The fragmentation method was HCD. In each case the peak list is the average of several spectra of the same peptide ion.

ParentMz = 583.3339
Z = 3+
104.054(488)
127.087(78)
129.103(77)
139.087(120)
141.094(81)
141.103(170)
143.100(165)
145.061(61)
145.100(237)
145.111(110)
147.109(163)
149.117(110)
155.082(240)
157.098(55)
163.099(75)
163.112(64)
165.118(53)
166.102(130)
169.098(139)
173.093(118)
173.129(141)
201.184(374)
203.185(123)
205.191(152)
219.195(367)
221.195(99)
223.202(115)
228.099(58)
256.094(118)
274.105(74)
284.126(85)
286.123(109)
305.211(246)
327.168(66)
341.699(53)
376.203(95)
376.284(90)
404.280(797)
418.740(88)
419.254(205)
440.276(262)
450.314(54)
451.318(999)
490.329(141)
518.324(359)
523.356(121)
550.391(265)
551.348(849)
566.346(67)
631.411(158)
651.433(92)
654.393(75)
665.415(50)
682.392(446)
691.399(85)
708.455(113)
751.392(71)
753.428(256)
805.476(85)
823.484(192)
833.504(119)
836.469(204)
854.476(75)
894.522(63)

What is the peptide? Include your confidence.
[iTRAQ8plex]-VFMATAN[Deamidated]GTVK[iTRAQ8plex] [confident, 99%]

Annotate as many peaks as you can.
104.054 = immonium M, 145.100 = internal AT-CO, 155.082 = internal AT-H2O, 173.093 = internal AT, 256.094 = internal N[Deamidated]GT-H2O, 274.105 = internal N[Deamidated]GT, 305.211 = intact tag, 376.284 = a1, 404.280 = b1, 451.318 = y1, 523.356 = a2, 550.391 = y2, 551.348 = b2, 651.433 = y3, 654.393 = a3, 682.392 = b3, 708.455 = y4, 753.428 = b4, 805.476 = y5-H2O, 823.484 = y5, 836.469 = b5-H2O, 854.476 = b5, 894.522 = y6

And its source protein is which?
DNA gyrase subunit A (gyrA, P0AES4), residues 646 to 656.

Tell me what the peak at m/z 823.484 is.
You are looking at y5 at m/z 823.484, which corresponds to the last 5 residues (NGTVK), charge 1+.

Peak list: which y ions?
y1, y2, y3, y4, y5 and y6.